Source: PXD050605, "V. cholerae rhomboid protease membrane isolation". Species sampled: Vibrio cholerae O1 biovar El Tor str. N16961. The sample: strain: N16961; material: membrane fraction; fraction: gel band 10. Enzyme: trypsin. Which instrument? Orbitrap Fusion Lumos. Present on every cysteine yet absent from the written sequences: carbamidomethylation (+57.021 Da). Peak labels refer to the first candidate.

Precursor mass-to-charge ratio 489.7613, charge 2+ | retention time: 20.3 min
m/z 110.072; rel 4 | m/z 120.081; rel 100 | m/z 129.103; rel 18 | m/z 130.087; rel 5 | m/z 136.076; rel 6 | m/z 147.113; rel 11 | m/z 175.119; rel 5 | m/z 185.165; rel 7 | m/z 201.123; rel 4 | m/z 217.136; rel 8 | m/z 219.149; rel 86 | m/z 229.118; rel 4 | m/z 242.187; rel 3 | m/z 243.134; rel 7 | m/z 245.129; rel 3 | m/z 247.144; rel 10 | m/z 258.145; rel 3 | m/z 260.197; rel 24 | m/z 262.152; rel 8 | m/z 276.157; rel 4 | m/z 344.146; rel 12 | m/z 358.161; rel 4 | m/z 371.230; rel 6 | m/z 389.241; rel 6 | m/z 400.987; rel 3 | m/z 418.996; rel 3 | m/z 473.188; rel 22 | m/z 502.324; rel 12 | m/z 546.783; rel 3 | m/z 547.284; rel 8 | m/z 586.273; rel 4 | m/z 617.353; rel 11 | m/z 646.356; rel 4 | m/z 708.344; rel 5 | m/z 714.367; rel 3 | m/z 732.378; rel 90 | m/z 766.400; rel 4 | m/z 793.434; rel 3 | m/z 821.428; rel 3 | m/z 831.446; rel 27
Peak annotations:
  147.11 y1 +K
  260.20 y2 +L
  389.24 y3 +E
  502.32 y4 +L
  617.35 y5 +D
  732.38 y6 +D
  831.45 y7 +V
  247.14 b2 +FV
  129.10 y1-H2O
  130.09 y1-NH3
  242.19 y2-H2O
  371.23 y3-H2O
  714.37 y6-H2O
  219.15 a2
  201.12 internal DL-CO
  229.12 internal DL
  243.13 internal LE
  344.15 internal DDL
  358.16 internal DLE
  473.19 internal DDLE
  120.08 imm F
Proposed peptide: FVDDLELK
Probability correct: 99%
Modifications: none; Monoisotopic mass: 977.5070 Da; Intensity explained: 84%; Species: Vibrio cholerae; Measured neutral mass: 977.508 Da